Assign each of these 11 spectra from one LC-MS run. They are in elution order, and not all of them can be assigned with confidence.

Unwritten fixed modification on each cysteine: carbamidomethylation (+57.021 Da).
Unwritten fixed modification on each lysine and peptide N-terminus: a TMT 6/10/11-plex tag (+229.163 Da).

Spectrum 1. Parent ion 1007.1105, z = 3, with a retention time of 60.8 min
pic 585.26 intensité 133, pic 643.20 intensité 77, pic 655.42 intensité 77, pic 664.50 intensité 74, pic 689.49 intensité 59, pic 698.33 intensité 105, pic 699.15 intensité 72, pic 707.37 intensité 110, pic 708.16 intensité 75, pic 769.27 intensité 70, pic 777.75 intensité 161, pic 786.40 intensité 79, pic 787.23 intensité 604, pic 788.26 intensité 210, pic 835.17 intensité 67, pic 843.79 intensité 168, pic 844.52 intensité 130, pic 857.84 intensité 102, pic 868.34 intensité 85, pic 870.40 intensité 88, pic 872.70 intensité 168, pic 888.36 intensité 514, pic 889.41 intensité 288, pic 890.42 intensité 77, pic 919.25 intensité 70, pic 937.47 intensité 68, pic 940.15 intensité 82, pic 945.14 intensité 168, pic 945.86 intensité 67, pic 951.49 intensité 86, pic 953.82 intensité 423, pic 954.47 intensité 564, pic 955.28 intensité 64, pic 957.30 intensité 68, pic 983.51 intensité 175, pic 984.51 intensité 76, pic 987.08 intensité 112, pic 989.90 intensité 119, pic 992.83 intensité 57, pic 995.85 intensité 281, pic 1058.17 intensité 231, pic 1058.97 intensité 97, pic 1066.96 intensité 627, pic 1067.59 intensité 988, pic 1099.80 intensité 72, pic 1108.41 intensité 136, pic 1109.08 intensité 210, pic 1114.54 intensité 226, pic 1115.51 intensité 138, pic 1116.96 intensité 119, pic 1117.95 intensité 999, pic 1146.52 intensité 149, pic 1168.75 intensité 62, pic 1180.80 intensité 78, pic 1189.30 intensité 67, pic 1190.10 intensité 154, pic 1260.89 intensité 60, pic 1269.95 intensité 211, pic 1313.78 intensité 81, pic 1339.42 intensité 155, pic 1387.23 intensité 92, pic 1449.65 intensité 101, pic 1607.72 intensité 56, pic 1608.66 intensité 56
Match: NPHTATTTN(deam)GTSGTNGYLLTGSCSM(ox)DD (uncertain, 55%) / N(deam)PHTATTTNGTSGTNGYLLTGSCSM(ox)DD (outside chance, 5%) / another sequence or form (uncertain, 40%)
Annotation for the first candidate: 1066.96 b_19++, 787.23 y_7, 888.36 y_8, 953.82 b_17++, 889.41 y_8 13C, 1114.54 y_10, 788.26 y_7 13C, 983.51 y_9-H2O, 843.79 b_15++, 1115.51 y_10 13C, 585.26 b_9++, 1116.96 b_20++, 707.37 b_12++, 870.40 y_8-H2O, 786.40 b_14++, 643.20 y_5, 984.51 y_9-H2O 13C, 769.27 y_7-H2O, 1189.30 b_22++, 1168.75 b_9

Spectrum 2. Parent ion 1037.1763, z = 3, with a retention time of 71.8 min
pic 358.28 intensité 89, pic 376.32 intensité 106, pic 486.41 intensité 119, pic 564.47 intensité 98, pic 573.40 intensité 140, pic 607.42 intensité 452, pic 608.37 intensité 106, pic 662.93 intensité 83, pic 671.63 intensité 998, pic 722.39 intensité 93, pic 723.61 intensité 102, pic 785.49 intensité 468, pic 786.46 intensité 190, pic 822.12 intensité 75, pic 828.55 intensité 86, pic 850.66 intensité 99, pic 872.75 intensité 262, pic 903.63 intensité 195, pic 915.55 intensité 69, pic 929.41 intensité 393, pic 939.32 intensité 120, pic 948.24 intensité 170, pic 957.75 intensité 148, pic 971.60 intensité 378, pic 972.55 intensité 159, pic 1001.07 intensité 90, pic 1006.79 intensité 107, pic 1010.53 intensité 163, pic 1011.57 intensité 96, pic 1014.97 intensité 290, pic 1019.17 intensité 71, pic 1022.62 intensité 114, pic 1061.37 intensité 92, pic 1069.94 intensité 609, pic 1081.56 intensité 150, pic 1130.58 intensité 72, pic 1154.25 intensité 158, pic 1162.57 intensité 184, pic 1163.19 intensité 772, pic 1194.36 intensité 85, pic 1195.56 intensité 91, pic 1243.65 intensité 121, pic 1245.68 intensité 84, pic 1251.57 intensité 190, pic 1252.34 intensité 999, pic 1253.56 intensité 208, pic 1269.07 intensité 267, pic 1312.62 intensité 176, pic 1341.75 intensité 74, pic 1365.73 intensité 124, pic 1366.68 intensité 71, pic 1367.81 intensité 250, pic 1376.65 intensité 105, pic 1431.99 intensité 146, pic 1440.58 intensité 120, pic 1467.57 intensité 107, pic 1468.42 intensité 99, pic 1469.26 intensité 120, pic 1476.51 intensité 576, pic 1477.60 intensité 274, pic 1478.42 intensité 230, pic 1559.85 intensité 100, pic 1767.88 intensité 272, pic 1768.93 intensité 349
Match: QQSPDADRVDSTTLLGNACQDCAK at M+1 (favoured, 80%) / QQSPDADRVDSTTLLGN(deam)ACQDCAK (outside chance, 15%)
Annotation for the first candidate: 671.63 b_10++, 1069.94 y_17++, 785.49 b_5, 607.42 y_3, 929.41 b_15++, 971.60 b_7, 1768.93 y_14 13C, 1014.97 b_17++, 1767.88 y_14, 1269.07 y_21++, 872.75 b_14++, 1251.57 b_21++, 786.46 b_5 13C, 1162.57 y_19++, 1312.62 y_22++, 1010.53 y_6, 972.55 b_7 13C, 1081.56 y_7, 957.75 b_16++, 573.40 b_3, 1365.73 y_10, 486.41 b_2, 376.32 y_1, 608.37 y_3 13C, 564.47 b_8++, 1011.57 y_6 13C, 722.39 y_4, 1195.56 y_8, 358.28 b_1, 1194.36 b_20++, 1341.75 b_10, 1366.68 y_10 13C

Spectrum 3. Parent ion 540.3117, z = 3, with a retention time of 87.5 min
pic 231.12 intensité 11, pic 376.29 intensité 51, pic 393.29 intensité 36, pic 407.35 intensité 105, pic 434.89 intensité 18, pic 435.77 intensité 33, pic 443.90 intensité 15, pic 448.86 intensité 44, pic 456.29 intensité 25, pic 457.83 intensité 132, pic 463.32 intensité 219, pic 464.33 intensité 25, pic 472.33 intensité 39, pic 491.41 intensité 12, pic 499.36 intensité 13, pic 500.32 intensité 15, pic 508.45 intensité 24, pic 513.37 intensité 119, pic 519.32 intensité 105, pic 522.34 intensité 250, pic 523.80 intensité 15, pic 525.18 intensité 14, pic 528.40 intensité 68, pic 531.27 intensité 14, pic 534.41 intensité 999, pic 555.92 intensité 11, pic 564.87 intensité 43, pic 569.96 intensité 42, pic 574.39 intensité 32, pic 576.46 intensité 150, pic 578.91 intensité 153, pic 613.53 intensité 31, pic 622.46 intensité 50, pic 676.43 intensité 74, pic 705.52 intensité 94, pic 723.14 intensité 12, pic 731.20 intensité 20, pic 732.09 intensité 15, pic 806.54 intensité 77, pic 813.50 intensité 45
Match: LEGFHTQ(deam)ISK (secure, 99%)
PTMs: deamidation on Q7; Chemical formula: C68[13C]8H121N15[15N]2O21; Mass error: +0.0 ppm
Annotation: 534.41 parent-H2O+++, 522.34 b_7++, 463.32 y_2, 578.91 b_8++, 576.46 y_3, 457.83 b_6++, 513.37 b_7-H2O++, 407.35 b_5++, 705.52 y_4, 806.54 y_5, 676.43 b_4, 376.29 y_1, 622.46 b_9++, 813.50 b_5, 448.86 b_6-H2O++, 569.96 b_8-H2O++, 574.39 y_8++, 613.53 b_9-H2O++, 464.33 y_2 13C

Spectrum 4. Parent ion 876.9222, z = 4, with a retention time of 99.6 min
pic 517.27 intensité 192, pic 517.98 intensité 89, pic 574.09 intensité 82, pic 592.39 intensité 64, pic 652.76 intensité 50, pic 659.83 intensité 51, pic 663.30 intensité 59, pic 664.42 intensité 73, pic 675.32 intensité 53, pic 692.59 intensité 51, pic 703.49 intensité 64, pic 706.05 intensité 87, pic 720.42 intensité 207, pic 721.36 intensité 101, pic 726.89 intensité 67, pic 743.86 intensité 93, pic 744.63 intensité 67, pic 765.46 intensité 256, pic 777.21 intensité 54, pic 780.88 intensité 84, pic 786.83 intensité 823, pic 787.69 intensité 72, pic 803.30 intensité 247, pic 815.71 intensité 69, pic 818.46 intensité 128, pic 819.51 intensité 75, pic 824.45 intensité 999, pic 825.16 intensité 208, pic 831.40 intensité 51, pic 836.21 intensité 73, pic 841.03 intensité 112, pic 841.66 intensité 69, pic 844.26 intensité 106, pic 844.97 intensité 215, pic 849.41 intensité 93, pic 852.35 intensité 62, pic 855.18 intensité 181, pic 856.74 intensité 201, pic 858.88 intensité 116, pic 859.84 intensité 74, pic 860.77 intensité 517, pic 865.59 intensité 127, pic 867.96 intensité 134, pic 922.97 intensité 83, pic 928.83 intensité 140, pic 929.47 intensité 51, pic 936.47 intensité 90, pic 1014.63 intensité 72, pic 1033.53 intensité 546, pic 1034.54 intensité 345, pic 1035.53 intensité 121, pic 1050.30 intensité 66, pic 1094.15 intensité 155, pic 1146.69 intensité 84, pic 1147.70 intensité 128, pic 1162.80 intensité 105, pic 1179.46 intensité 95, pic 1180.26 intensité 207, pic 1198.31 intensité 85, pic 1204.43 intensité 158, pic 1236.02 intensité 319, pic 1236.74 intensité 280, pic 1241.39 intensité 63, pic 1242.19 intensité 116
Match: TSPCSM(ox)ISAHSPRPLSCLELPSEGAEGSGSR at M+2 (secure, 98%)
PTMs: oxidation on M6; Chemical formula: C140[13C]4H237N42[15N]O52S3
Annotation: 824.45 b_20+++, 786.83 b_19+++, 1033.53 y_11, 1034.54 y_11 13C, 1236.02 b_20++, 720.42 y_8, 856.74 b_21+++, 517.27 y_11++, 928.83 b_23+++, 818.46 y_16++, 721.36 y_8 13C, 1179.46 b_19++, 849.41 y_9, 936.47 y_10, 706.05 b_17+++, 1146.69 y_12, 1050.30 y_20++, 592.39 y_6, 1241.39 y_24++, 663.30 y_7, 675.32 b_4, 831.40 y_9-H2O

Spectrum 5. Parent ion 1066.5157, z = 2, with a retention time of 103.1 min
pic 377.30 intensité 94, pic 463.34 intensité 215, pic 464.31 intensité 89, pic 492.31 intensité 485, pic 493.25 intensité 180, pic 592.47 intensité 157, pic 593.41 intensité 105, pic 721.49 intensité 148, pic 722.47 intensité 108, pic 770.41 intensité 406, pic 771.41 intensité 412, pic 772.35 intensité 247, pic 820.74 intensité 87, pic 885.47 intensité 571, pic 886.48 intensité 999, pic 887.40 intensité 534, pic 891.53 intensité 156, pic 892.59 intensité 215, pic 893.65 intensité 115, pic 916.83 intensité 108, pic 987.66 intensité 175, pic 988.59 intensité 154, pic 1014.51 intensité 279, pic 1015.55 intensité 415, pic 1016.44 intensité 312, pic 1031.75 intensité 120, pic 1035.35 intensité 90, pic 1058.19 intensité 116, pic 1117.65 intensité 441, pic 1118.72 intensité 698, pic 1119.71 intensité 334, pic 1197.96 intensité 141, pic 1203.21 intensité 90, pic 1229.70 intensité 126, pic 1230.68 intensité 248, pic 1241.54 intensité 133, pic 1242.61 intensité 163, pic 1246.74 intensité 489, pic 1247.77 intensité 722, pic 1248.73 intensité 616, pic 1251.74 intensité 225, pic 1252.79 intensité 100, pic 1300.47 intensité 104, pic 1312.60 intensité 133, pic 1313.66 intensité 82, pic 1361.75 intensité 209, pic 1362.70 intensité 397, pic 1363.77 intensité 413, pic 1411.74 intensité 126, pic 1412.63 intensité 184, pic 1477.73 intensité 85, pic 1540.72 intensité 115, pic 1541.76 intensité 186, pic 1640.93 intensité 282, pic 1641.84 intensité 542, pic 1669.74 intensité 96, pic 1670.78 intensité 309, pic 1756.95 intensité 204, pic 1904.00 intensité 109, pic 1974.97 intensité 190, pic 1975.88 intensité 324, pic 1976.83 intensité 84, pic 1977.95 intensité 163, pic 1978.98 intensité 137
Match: FDYDDEPEAVEESK at M+1 (secure, 99%)
PTMs: only the fixed ones; Chemical formula: C88[13C]8H141N17[15N]2O35
Annotation: 885.47 b_5, 1246.74 y_9, 492.31 b_2, 1117.65 y_8, 770.41 b_4, 1014.51 b_6, 463.34 y_2, 1361.75 y_10, 493.25 b_2 13C, 592.47 y_3, 891.53 y_6, 721.49 y_4, 1229.70 y_9-NH3, 377.30 b_1

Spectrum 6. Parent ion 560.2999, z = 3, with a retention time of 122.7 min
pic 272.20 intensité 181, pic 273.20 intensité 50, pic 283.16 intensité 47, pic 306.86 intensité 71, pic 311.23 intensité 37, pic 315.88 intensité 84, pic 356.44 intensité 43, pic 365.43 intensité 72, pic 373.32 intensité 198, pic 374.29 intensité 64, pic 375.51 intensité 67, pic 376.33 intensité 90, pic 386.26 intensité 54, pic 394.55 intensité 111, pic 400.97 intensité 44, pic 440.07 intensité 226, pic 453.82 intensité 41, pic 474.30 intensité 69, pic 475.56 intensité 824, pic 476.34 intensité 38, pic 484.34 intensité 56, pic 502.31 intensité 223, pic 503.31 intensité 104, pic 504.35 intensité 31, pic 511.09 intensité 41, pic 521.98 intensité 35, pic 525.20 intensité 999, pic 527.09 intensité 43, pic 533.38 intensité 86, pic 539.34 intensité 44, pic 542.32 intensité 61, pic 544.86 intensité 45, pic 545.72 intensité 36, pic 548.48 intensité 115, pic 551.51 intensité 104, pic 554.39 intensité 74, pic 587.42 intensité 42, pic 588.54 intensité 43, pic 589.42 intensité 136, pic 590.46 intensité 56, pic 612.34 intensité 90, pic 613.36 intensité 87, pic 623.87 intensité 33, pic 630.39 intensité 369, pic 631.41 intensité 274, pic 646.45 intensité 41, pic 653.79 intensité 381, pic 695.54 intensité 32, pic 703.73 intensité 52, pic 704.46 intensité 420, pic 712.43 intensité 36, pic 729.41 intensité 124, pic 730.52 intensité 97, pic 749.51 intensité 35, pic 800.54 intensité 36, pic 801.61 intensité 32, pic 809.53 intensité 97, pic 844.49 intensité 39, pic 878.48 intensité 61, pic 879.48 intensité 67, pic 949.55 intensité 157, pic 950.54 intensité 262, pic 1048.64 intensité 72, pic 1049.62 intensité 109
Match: LFVCEAVQETPR at M+1 (secure, 99%)
PTMs: only the fixed ones; Chemical formula: C71[13C]4H121N18[15N]O22S
Annotation: 525.20 b_7++, 475.56 b_6++, 653.79 b_9++, 630.39 y_5, 502.31 y_4, 373.32 y_3, 272.20 y_2, 949.55 b_6, 589.42 b_3, 729.41 y_6, 612.34 y_5-H2O, 315.88 y_5++, 365.43 y_6++, 1048.64 b_7, 374.29 y_3 13C, 878.48 b_5, 484.34 y_4-H2O, 590.46 b_3 13C, 400.97 y_7++, 800.54 y_7, 712.43 y_6-NH3, 749.51 b_4

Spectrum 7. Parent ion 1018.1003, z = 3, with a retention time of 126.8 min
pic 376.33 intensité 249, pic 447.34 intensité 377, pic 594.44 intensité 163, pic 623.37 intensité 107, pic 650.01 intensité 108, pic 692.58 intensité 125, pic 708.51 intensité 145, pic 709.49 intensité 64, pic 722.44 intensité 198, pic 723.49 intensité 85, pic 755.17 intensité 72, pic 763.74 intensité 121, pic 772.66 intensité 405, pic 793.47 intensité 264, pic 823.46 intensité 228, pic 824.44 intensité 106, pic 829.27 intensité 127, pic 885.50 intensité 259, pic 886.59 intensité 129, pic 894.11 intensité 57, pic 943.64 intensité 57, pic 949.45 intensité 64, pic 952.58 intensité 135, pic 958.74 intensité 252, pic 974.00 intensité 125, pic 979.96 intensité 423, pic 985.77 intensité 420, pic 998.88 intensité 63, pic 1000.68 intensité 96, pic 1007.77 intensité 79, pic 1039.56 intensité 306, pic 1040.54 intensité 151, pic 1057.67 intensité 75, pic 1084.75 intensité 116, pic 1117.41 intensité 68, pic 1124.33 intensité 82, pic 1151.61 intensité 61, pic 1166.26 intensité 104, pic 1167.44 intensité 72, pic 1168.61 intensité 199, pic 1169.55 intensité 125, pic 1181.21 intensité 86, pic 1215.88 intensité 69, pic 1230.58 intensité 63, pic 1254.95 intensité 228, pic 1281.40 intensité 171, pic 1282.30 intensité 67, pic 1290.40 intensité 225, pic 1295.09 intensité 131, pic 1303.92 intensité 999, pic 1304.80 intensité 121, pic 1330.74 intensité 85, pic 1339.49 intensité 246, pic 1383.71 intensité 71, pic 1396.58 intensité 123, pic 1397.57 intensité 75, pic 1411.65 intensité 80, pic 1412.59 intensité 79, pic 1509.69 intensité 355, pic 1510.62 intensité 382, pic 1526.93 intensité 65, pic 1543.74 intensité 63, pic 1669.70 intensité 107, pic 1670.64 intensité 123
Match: DYDVYS(ph)DNDICSQESEDNFAK (probable, 95%)
PTMs: phosphorylation on S6; Chemical formula: C120[13C]8H189N28[15N]2O52PS; Mass error: +1.8 ppm
Annotation: 1303.92 b_19++, 985.77 parent-H3PO4+++, 772.66 y_11++, 1510.62 b_10 13C, 447.34 y_2, 1509.69 b_10, 1039.56 y_7, 885.50 b_5, 958.74 b_14-H3PO4++, 376.33 y_1, 1339.49 b_20++, 823.46 y_5, 1290.40 b_20-H3PO4++, 1168.61 y_8, 722.44 b_4, 1281.40 b_8, 594.44 y_3, 1040.54 y_7 13C, 708.51 y_4, 952.58 y_6, 829.27 y_12++, 1169.55 y_8 13C, 692.58 y_10++, 1670.64 b_11 13C, 1396.58 b_9, 1084.75 y_16++, 650.01 b_9-H3PO4++, 1669.70 b_11, 623.37 b_3, 824.44 y_5 13C, 1166.26 y_17++, 1181.21 b_18-H3PO4++, 723.49 b_4 13C, 1124.33 b_17-H3PO4++, 1411.65 b_10-H3PO4, 1412.59 b_10-H3PO4 13C, 1007.77 b_14++, 1397.57 b_9 13C, 1383.71 y_10, 1215.88 y_18++, 1282.30 b_8 13C, 709.49 y_4 13C, 1543.74 y_11, 1151.61 y_8-NH3, 894.11 b_13-H3PO4++, 943.64 y_14++

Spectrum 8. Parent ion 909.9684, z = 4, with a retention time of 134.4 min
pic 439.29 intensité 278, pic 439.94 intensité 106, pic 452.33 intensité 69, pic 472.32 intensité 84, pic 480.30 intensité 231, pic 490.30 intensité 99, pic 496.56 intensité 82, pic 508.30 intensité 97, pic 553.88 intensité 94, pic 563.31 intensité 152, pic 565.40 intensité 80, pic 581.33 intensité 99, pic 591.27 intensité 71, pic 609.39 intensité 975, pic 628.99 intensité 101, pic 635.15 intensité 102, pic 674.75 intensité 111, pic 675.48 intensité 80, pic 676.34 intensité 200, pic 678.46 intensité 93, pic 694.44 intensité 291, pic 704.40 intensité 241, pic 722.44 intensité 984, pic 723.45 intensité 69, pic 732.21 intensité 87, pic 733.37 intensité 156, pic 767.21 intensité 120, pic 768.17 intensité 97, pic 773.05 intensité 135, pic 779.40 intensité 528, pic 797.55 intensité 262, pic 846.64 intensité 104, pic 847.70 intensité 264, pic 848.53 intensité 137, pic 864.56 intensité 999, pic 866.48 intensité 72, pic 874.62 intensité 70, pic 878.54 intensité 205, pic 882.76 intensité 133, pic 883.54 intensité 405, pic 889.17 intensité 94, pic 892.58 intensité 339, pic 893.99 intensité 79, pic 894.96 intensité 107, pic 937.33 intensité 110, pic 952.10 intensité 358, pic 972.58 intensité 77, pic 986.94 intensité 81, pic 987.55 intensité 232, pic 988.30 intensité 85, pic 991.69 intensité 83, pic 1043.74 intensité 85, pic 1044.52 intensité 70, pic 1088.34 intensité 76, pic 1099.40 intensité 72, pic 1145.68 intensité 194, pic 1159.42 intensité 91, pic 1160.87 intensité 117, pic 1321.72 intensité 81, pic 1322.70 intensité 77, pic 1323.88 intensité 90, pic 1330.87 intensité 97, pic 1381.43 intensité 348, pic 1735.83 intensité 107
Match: LESPSFTGTGDTEIAHATEDLENN(deam)GSKK (favoured, 70%) / LESPSFTGTGDTEIAHATEDLEN(deam)NGSKK (outside chance, 25%)
Annotation for the first candidate: 439.29 y_4++, 847.70 y_11++, 733.37 y_2 or y_16-H2O+++, 773.05 y_17+++, 937.33 b_16++, 1735.83 b_15, 1330.87 y_8-H2O, 553.88 y_6++, 1323.88 y_21++, 1043.74 y_15++, 472.32 b_2, 991.69 b_7, 1321.72 b_11, 986.94 y_14++, 972.58 b_17++, 1322.70 b_11 13C

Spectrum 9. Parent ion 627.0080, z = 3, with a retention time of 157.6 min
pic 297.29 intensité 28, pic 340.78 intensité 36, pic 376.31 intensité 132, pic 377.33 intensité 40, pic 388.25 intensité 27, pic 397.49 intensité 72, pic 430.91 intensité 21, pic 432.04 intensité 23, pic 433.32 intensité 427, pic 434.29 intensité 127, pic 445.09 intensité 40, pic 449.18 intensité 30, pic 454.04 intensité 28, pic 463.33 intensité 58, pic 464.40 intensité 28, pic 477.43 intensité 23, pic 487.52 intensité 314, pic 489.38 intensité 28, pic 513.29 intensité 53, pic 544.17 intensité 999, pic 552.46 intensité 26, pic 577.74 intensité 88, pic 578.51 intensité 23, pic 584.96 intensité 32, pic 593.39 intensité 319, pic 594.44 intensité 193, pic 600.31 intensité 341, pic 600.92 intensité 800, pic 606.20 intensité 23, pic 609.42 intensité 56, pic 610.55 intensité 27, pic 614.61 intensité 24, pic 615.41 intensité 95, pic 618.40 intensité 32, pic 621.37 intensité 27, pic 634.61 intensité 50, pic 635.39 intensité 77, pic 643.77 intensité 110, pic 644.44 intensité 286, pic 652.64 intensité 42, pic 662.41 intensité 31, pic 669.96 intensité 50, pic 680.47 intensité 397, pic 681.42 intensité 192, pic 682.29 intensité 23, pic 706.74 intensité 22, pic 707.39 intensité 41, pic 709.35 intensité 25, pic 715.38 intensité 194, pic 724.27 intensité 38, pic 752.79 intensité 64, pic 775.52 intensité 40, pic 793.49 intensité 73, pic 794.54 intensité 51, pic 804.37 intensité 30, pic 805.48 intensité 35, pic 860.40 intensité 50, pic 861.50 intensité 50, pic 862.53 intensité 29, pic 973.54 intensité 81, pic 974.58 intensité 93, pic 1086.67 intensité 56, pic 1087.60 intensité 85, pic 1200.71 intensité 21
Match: SMADPELLLSCGK (secure, 99%)
PTMs: only the fixed ones; Chemical formula: C75[13C]8H141N17[15N]2O25S2; Mass error: +1.3 ppm
Annotation: 544.17 b_8++, 433.32 y_2, 680.47 y_4, 600.31 b_9++, 593.39 y_3, 487.52 b_7++, 681.42 y_4 13C, 376.31 y_1, 434.29 y_2 13C, 643.77 b_10++, 973.54 b_7, 793.49 y_5, 1086.67 b_8, 860.40 b_6, 775.52 y_5-H2O, 377.33 y_1 13C, 340.78 y_4++, 662.41 y_4-H2O, 454.04 y_6++, 430.91 b_6++

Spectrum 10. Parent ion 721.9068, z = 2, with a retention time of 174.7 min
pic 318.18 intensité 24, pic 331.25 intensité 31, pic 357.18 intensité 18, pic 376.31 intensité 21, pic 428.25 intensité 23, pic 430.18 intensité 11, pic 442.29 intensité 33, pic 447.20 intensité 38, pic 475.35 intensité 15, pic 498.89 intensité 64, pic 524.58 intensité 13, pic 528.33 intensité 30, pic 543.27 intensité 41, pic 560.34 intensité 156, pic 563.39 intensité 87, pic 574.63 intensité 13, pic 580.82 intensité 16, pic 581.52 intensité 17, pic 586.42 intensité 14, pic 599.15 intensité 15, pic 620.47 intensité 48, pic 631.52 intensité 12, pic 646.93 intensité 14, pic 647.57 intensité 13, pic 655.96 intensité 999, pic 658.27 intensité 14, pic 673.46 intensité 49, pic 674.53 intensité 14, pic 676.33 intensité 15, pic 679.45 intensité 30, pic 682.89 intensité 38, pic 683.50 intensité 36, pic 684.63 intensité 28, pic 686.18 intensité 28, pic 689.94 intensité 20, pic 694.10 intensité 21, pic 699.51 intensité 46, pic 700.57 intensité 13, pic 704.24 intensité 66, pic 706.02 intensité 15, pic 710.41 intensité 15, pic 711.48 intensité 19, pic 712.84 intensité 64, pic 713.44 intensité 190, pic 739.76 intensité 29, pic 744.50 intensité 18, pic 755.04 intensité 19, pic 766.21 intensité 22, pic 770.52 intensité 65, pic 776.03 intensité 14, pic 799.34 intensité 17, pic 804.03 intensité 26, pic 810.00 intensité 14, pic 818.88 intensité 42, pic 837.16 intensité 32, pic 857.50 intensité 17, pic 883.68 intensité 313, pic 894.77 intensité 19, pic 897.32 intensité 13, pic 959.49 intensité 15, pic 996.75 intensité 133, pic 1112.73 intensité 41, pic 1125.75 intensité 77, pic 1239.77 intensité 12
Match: TPSALAILENAN (secure, 99%)
PTMs: only the fixed ones; Chemical formula: C60[13C]4H108N15[15N]O21; Mass error: +0.8 ppm
Annotation: 883.68 b_7, 560.34 y_5, 996.75 b_8, 1125.75 b_9, 770.52 b_6, 673.46 y_6, 699.51 b_5, 543.27 y_5-NH3, 1112.73 y_11, 447.20 y_4, 331.25 b_1, 318.18 y_3, 428.25 b_2, 674.53 y_6 13C, 700.57 b_5 13C

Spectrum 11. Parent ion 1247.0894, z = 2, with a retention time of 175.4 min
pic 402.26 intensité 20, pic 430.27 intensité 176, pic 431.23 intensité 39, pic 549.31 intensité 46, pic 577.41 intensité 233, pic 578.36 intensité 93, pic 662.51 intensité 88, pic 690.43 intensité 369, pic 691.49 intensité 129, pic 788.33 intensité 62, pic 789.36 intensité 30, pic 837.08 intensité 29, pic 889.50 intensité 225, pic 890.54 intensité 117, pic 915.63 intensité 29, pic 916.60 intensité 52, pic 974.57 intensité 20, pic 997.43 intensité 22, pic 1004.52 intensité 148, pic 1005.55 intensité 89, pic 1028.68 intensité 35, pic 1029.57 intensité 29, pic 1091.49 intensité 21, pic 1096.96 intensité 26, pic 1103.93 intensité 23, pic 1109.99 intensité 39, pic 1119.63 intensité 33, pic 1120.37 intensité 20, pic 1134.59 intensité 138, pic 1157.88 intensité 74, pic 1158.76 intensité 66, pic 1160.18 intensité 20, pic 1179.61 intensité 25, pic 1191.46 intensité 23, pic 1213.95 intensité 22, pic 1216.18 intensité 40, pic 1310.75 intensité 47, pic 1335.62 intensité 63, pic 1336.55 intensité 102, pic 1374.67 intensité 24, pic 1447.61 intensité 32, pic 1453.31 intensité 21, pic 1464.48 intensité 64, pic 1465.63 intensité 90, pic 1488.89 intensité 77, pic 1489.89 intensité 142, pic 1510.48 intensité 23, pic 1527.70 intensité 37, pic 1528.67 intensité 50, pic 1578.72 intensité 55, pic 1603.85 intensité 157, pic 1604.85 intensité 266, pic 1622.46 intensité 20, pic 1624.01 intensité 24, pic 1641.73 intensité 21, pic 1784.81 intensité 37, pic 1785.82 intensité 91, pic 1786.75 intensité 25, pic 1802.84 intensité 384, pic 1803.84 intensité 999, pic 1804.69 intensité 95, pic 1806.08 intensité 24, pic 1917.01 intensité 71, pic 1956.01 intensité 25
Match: AEFIPQLESEDDTSYFDTR at M+1 (favoured, 65%) / AEFIPQ(deam)LESEDDTSYFDTR (outside chance, 30%)
Annotation for the first candidate: 1802.84 y_15, 690.43 b_4, 577.41 b_3, 889.50 y_7, 430.27 b_2, 1603.85 b_12, 1004.52 y_8, 691.49 b_4 13C, 890.54 y_7 13C, 578.36 b_3 13C, 1785.82 y_15-NH3, 1005.55 y_8 13C, 662.51 a_4, 1488.89 b_11, 1157.88 b_8, 1158.76 b_8 13C, 1335.62 y_11, 788.33 y_6, 549.31 a_3, 431.23 b_2 13C, 1784.81 y_15-H2O, 1028.68 b_7, 1119.63 y_9, 1447.61 y_12-NH3, 789.36 y_6 13C, 1029.57 b_7 13C, 915.63 b_6, 1786.75 y_15-NH3 13C, 402.26 a_2

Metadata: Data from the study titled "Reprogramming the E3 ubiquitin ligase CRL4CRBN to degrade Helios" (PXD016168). Sample origin: Homo sapiens. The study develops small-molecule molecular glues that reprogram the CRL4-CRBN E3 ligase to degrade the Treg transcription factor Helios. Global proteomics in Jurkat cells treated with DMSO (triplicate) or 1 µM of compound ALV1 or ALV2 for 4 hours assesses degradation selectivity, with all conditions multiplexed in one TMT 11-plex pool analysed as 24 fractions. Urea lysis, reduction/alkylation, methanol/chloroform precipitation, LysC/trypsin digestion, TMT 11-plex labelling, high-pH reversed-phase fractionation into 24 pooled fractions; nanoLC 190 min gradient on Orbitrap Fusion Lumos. Proteolysis: trypsin. Instrument and fragmentation method: Orbitrap Fusion Lumos, CID. Fragments were measured at unit resolution, so match them within 0.5 m/z.